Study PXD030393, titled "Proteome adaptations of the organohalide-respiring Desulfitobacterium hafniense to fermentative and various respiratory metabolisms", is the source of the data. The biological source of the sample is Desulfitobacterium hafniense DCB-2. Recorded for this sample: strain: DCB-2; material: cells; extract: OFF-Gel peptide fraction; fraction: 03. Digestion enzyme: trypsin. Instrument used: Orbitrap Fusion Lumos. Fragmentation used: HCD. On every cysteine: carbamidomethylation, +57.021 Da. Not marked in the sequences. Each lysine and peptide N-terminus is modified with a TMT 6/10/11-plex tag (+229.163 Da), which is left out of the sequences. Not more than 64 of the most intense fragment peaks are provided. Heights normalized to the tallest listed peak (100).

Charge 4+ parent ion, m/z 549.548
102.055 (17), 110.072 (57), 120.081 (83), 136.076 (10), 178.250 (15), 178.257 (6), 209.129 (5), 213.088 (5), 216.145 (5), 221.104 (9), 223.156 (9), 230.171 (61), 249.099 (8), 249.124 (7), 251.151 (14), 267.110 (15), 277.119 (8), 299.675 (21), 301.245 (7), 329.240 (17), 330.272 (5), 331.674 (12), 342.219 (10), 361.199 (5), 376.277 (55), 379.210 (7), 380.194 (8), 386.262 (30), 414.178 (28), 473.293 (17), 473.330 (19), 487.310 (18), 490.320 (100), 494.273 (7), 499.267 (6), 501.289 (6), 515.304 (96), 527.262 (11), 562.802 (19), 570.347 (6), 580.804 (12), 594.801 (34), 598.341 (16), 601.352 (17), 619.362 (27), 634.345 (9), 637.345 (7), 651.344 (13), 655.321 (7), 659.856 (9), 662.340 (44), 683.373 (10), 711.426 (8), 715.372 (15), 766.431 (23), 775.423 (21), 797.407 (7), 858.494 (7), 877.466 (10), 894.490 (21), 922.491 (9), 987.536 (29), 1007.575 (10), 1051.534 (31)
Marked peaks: 376.277 y1 +K; 490.320 y2 +N; 619.362 y3 +E; 766.431 y4 +F; 894.490 y5 +Q; 1007.575 y6 +L; 637.345 y8²⁺ +EH; 329.240 b1 +V; 386.262 b2 +G; 515.304 b3 +E; 662.340 b4 +M(ox); 775.423 b5 +I; 922.491 b6 +F; 1051.534 b7 +E; 594.801 b8²⁺ +H; 651.344 b9²⁺ +L; 715.372 b10²⁺ +Q; 473.293 y2-NH3; 601.352 y3-H2O; 877.466 y5-NH3; 598.341 b4-CH4SO; 711.426 b5-CH4SO; 858.494 b6-CH4SO; 987.536 b7-CH4SO; 301.245 a1; 487.310 a3; 634.345 a4; 223.156 internal HL-CO; 249.099 internal EH-H2O; 249.124 internal FE-CO; 251.151 internal HL; 267.110 internal EH; 277.119 internal FE; 379.210 internal HLQ; 380.194 internal EHL; 414.178 internal FEH; 527.262 internal IFEH; 102.055 Imm-E; 110.072 Imm-H; 120.081 Imm-F; 230.171 cleaved tag
Possible identities:
  VGEM(ox)IFEHLQFENK | firm
Matched intensity: 83%
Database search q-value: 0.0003
Neutral mass: 2194.163 Da
Order not fixed by the main ion series: none